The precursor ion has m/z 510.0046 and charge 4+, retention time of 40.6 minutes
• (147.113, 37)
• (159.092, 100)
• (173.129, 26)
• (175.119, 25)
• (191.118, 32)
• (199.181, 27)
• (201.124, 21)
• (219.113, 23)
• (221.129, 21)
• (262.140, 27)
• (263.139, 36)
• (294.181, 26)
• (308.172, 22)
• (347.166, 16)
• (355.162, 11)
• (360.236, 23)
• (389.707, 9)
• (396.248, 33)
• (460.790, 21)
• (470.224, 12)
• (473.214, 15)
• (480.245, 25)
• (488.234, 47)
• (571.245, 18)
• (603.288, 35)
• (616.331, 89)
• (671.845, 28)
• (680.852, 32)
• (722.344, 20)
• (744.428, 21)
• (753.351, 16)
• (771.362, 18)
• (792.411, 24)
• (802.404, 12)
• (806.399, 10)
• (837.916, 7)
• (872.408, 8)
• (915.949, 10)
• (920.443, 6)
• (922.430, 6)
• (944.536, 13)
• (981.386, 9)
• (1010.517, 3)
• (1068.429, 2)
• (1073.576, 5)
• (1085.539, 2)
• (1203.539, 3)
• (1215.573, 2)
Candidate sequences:
  FAGSAGWEGTESLKKPEDK | 99%
Modifications: none
Elemental formula: C90H137N23O31
Calculated monoisotopic mass: 2035.9851 Da
Error: +2.1 ppm
Cleavages seen: 11 of 18
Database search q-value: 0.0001
From protein: Protein Red (Ik, Q9Z1M8)
Protein positions: 414-432
Peak annotations: 147.113: y1, 159.092: W immonium, 173.129: internal SL-CO, 191.118: a2, 201.124: internal SL, 219.113: b2, 262.140: y2, 470.224: y4-H2O, 473.214: b6-H2O, 488.234: y4, 616.331: y5, 671.845: y12-H2O^2, 680.852: y12^2, 744.428: y6, 802.404: y14^2, 837.916: y15^2, 944.536: y8, 1073.576: y9

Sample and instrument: The sample was sourced from Mus musculus. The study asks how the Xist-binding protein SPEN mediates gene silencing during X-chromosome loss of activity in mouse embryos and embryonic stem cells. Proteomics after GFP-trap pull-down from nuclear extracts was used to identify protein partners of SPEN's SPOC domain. Recorded for this sample: material: nuclear extract; extract: GFP-trap immunoprecipitate. For digestion, trypsin was used. MS2 spectra: HCD, acquired on Q Exactive HF-X.